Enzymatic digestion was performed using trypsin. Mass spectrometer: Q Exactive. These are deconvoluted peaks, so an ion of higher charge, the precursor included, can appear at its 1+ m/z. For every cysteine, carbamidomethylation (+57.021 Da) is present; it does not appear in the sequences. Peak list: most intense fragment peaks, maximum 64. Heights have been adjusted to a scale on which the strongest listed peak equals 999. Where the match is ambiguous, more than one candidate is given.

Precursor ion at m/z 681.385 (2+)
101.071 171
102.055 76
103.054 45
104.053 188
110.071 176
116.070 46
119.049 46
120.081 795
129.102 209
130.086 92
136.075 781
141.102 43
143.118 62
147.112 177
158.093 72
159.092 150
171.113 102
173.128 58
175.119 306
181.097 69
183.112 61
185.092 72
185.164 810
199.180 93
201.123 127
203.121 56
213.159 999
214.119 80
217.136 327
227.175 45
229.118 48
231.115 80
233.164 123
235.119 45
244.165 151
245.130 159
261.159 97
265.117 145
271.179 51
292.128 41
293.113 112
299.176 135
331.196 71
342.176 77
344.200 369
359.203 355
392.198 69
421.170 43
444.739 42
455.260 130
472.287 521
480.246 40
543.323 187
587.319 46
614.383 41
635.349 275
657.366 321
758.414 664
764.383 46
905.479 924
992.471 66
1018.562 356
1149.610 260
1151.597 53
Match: LVMLFTNAPSIR
Posterior probability: 99%
Modifications: none | Explained intensity: 66% | Cleavages seen: 8 of 11 | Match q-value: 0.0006 | Order not shown by the fragments: L1-V2, P9-I11
Peak labels:
104.053: imm(M)
120.081: imm(F)
158.093: y1-NH3
173.128: int SI-CO
175.119: y1
183.112: int SI-H2O
185.092: int PS
185.164: a2
201.123: int SI
203.121: int VM-CO
213.159: b2
217.136: int ML-CO
231.115: int VM
233.164: int LF-CO
245.130: int ML
261.159: int LF
271.179: y2-NH3
344.200: b3
392.198: int MLF
455.260: y4-NH3
472.287: y4
543.323: y5
657.366: y6
758.414: y7
905.479: y8
1018.562: y9
1149.610: y10